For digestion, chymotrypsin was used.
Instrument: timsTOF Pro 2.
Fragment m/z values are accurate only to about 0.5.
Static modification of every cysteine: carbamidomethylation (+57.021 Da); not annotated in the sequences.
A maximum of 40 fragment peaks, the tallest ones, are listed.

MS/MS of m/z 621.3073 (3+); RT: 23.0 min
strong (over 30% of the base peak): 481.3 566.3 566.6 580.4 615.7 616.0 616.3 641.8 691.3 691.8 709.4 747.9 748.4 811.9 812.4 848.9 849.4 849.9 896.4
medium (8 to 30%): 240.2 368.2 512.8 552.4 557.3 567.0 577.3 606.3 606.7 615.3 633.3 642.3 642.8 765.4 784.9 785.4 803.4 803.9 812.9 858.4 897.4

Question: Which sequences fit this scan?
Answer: [-17.0265]-QKQLVEEKMERDAQF 0.99

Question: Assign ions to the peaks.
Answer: y6 (765.4); y7 (896.4); y8(2+) (512.8); y9(2+) (577.3); y10(2+) (641.8); y11(2+) (691.3); y12(2+) (747.9); y13(2+) (811.9); b2 (240.2); b3 (368.2); b4 (481.3); b5 (580.4); b6 (709.4); b13(2+) (784.9); b14(2+) (848.9); b14(3+) (566.6); a5 (552.4); prec-H2O(3+) (615.7); y7 M+1 (897.4)

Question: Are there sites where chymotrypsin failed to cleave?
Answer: Yes, 1; the enzyme did not cut after L4.